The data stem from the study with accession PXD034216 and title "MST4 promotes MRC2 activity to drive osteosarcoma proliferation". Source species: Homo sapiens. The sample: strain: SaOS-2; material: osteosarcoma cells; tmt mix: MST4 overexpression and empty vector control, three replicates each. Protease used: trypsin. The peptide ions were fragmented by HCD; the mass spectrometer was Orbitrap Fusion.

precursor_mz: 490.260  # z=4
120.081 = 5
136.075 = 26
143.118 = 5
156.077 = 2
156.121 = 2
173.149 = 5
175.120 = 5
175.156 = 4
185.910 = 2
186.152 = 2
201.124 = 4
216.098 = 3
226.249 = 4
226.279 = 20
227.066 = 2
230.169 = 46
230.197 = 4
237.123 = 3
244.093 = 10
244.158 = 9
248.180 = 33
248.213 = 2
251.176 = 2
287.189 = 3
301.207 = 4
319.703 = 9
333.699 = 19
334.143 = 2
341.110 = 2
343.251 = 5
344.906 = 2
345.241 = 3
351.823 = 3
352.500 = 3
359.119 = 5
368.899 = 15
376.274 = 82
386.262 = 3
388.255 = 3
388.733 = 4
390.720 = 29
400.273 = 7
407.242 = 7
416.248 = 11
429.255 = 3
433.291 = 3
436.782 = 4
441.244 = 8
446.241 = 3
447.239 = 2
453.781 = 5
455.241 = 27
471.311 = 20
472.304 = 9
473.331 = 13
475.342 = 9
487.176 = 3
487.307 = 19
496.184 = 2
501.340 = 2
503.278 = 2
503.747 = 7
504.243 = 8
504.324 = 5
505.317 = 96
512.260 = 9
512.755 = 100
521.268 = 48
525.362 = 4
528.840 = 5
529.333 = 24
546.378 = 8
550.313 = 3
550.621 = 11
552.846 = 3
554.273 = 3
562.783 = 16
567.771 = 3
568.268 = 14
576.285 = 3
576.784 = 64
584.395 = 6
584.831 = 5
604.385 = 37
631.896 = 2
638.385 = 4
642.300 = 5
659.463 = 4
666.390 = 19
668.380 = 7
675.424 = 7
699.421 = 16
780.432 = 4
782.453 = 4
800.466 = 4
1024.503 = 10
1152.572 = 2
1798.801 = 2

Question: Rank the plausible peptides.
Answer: [+229.1629]-WLHNEDQMAVEK[+229.1629]
Confidence in the match: 0.99

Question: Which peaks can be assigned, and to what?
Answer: internal NE-CO (216.098), whole tag (230.169), internal NE (244.093), y2-H2O(2+) (244.158), b3(2+) (333.699), internal NED-H2O (341.110), internal NED (359.119), y1 (376.274), a1 (388.255), b4(2+) (390.720), b1 (416.248), b5-H2O(2+) (446.241), b5(2+) (455.241), internal NEDQ (487.176), y2-H2O (487.307), a2 (501.340), b6-H2O(2+) (503.747), b6-NH3(2+) (504.243), y2 (505.317), b6(2+) (512.755), b2 (529.333), b7-NH3(2+) (568.268), b7(2+) (576.784), y3 (604.385), b8(2+) (642.300), b3 (666.390), y4 (675.424), b4 (780.432), b6 (1024.503)

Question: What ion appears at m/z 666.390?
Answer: The peak at m/z 666.390 is b3: the first 3 residues (WLH), charge 1+.

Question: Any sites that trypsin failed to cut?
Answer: Zero missed sites.

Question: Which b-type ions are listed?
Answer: b1, b2, b3, b4, b5, b6, b7 and b8.

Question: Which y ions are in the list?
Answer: y1, y2, y3 and y4.